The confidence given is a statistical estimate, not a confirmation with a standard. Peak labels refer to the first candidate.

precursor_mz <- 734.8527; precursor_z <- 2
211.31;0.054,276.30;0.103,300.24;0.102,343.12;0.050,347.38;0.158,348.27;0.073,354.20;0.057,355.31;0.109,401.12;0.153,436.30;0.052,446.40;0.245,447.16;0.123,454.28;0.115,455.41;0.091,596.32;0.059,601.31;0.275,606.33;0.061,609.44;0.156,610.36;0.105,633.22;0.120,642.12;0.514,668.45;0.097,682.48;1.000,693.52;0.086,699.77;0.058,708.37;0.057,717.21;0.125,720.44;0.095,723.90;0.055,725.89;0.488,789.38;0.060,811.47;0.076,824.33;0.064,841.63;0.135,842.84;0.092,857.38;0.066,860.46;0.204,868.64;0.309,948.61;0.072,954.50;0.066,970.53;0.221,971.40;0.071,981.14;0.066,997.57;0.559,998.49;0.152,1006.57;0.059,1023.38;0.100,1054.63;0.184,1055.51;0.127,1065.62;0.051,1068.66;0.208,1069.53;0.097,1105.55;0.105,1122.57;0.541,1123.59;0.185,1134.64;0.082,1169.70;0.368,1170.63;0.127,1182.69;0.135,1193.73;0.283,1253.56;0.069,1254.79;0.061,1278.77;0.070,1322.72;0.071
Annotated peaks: y8 = 997.57, b10 = 1122.57, y11++ = 642.12, parent-H2O++ = 725.89, y10 = 1169.70, y7 = 868.64, b11 = 1193.73, b6 = 601.31, y4 = 446.40, y9 = 1068.66, b8 = 860.46, b10 M+1 = 1123.59, y3 = 347.38, y5 = 609.44, b4 = 401.12, y8 M+1 = 998.49, y10 M+1 = 1170.63, b5-H2O = 454.28, b10-NH3 = 1105.55, y2 = 276.30, b3 = 300.24, b9 = 1023.38, y9 M+1 = 1069.53, y6-NH3 = 720.44, b12 = 1322.72, b9-NH3 = 1006.57
Proposed peptide: GEITAEMQYVAEK (99%)
PTMs: none
Chemical formula: C63H101N15O23S
Calculated mass: 1467.6915 Da
Mass error: -0.5 ppm
Cleavages seen: 10 of 12

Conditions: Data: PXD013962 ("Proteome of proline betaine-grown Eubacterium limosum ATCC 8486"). Taxon: Eubacterium limosum. Sample conditions: strain: ATCC 8486; material: cells; medium: defined medium with 50 mM proline betaine; treatment: growth substrate proline betaine. Protease: trypsin. Recorded on Orbitrap Fusion. Low-resolution MS/MS; allow 0.5 m/z on fragment masses.